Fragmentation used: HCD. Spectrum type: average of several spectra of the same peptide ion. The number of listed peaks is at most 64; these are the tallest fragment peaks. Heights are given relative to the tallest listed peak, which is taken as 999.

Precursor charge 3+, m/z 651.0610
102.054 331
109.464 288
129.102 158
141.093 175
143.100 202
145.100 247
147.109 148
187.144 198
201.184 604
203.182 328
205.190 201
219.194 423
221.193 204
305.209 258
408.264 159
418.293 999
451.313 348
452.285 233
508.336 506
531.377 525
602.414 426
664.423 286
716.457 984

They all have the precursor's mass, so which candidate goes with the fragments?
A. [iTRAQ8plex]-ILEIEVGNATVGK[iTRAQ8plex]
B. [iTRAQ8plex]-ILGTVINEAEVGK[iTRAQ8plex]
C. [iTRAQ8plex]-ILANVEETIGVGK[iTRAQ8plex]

It's C: [iTRAQ8plex]-ILANVEETIGVGK[iTRAQ8plex].

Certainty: 99%
Ion assignments: 102.054 = imm(E), 305.209 = whole tag, 418.293 = b1, 451.313 = y1, 508.336 = y2, 531.377 = b2, 602.414 = b3, 664.423 = y4, 716.457 = b4